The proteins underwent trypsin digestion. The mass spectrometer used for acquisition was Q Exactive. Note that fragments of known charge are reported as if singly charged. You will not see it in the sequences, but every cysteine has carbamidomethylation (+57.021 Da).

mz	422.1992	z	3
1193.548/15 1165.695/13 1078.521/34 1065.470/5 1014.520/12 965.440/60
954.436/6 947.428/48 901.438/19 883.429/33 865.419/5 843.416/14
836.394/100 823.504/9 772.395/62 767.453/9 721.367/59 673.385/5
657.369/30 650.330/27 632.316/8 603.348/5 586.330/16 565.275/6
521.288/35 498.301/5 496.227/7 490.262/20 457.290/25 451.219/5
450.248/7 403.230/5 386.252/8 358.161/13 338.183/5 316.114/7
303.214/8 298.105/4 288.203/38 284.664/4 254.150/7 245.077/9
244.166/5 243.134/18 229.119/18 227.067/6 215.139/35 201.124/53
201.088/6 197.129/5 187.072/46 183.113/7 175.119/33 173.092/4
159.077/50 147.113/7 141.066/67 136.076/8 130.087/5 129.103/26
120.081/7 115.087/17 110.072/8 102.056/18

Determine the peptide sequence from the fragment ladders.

Neutral precursor mass: 1263.576 Da, from m/z 422.1992 at charge 3+.

y series, C-terminal end first, starting from the mass of water plus a proton (19.018):
y1 175.119: +156.101 = R
y2 303.214: +128.095 = K
y3 450.248: +147.034 = M(+15.99)
y4 521.288: +71.040 = A
y5 650.330: +129.042 = E
y6 721.367: +71.037 = A
y7 836.394: +115.027 = D
y8 965.440: +129.046 = E
y9 1078.521: +113.081 = L/I
y10 1193.548: +115.027 = D
Step from the final y ion to the whole peptide (MH+): 71.04 = A

Answer: the peptide is ADLEDAEAM[Oxidation]KR, with calculated mass 1263.577 Da. Caveat: nothing in these steps tells L from I.

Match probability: 99%
Fragment matches: 836.394 -> y7; 772.395 -> y7-CH4SO; 965.440 -> y8; 721.367 -> y6; 201.124 -> DL-CO internal; 159.077 -> a2; 947.428 -> y8-H2O; 187.072 -> b2; 215.139 -> LE-CO internal; 521.288 -> y4; 1078.521 -> y9; 175.119 -> y1; 657.369 -> y6-CH4SO; 650.330 -> y5; 457.290 -> y4-CH4SO; 901.438 -> y8-CH4SO; 102.056 -> Imm-E; 243.134 -> LE internal; 229.119 -> DL internal; 586.330 -> y5-CH4SO; 1193.548 -> y10; 358.161 -> DLE internal; 1014.520 -> y9-CH4SO; 245.077 -> ED internal; 386.252 -> y3-CH4SO; 303.214 -> y2; 632.316 -> y5-H2O; 450.248 -> y3; 316.114 -> EDA internal; 201.088 -> AE internal; 227.067 -> ED-H2O internal; 173.092 -> AE-CO internal; 298.105 -> EDA-H2O internal